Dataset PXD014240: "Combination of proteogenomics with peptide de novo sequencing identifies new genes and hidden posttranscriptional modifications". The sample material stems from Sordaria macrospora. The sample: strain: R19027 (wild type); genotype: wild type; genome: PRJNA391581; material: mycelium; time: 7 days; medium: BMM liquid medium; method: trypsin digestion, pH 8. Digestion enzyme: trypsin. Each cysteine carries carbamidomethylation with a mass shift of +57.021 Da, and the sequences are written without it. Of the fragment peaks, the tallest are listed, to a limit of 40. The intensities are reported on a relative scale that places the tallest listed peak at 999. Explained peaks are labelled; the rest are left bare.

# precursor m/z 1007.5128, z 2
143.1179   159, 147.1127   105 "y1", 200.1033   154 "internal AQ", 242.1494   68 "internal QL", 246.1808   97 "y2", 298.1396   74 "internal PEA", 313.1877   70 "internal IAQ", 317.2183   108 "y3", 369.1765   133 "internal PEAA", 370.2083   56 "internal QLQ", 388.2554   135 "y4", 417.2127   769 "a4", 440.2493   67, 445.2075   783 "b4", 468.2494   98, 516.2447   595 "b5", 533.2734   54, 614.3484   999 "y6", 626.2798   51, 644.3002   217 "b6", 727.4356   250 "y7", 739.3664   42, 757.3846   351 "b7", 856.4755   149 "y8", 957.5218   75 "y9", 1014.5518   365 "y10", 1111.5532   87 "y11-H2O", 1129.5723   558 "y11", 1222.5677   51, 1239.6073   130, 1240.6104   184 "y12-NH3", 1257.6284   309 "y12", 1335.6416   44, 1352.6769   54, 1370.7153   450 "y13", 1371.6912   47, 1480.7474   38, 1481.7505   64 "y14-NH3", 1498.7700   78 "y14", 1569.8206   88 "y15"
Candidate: [-18.0106]-EYGIAQLQDGTELPEAAVK (75%)
Precursor neutral mass: 2013.011 Da